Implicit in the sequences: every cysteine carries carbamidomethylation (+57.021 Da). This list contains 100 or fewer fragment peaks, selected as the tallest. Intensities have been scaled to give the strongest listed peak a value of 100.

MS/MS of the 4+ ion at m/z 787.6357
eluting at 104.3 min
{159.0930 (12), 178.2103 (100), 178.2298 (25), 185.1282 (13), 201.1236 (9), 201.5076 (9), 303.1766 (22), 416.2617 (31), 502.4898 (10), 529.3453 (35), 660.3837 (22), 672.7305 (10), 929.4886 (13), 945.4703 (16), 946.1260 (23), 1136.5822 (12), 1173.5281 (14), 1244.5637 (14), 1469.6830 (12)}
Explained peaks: 303.18: y3 +AGR, 416.26: y4 +L, 529.35: y5 +L, 660.38: y6 +M, 945.47: y23^3, 185.13: b2 +LA, 1244.56: b20^2, 159.09: Imm-W
Assignment: LAEPTEK(gg)EYDWLQHLANDGYMLLAGR
Confidence in the match: 90%
Formula: C140H211N37O44S; Bonds covered: 6 of 25; Protein match: Midasin (MDN1, Q9NU22); Protein positions: 1284-1309; Taxon: Homo sapiens; Observed mass: 3146.514 Da; Order taken from the database: L1-A2, P4-Y20, A24-R26

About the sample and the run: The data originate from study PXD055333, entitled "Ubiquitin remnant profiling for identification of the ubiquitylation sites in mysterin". Sample origin: Homo sapiens. Recorded for this sample: strain: HEK293T; material: cells; genotype: mysterin RING finger mutant (H4014N) overexpression; extract: K-ε-GG ubiquitin remnant peptide enrichment. The protein sample was treated with trypsin for digestion. Fragmentation by HCD; spectra measured on Orbitrap Fusion Lumos.